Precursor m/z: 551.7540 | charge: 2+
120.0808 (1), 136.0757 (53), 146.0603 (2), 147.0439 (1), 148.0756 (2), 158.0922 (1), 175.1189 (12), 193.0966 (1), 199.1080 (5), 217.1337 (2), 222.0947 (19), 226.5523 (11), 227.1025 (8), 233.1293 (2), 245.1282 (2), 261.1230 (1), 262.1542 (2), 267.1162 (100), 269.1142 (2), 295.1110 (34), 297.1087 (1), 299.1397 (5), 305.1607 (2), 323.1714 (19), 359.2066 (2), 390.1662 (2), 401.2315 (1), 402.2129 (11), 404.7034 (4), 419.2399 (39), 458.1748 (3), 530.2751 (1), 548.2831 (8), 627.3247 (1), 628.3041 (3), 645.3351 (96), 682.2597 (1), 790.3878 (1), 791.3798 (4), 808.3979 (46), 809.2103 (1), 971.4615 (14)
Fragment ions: 175.1189 -> y1+ | 419.2399 -> y3+ | 548.2831 -> y4+ | 645.3351 -> y5+ | 323.1714 -> y5++ | 808.3979 -> y6+ | 404.7034 -> y6++ | 971.4615 -> y7+ | 295.1110 -> b2+ | 458.1748 -> b3+ | 158.0922 -> y1-NH3+ | 305.1607 -> y2-NH3+ | 401.2315 -> y3-H2O+ | 402.2129 -> y3-NH3+ | 530.2751 -> y4-H2O+ | 627.3247 -> y5-H2O+ | 628.3041 -> y5-NH3+ | 790.3878 -> y6-H2O+ | 791.3798 -> y6-NH3+ | 267.1162 -> a2+ | 199.1080 -> int(PE-CO) | 217.1337 -> int(PF-CO) | 227.1025 -> int(PE) | 233.1293 -> int(YP-CO) | 245.1282 -> int(PF) | 261.1230 -> int(YP) | 390.1662 -> int(YPE) | 120.0808 -> Imm-F | 136.0757 -> Imm-Y
ID: MYYPEPFR
Confidence in the match: 0.99
Modified residues: none | Formula: C53H71N11O13S | Theoretical neutral mass: 1101.4954 Da | Residues whose order the peaks leave open: P6-F7

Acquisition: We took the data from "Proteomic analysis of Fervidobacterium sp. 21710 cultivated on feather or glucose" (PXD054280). Sample details: organism: Fervidobacterium sp; strain: DSM 21710; genome: CP126500. Proteolysis: trypsin. Acquisition was done on Orbitrap Exploris 480.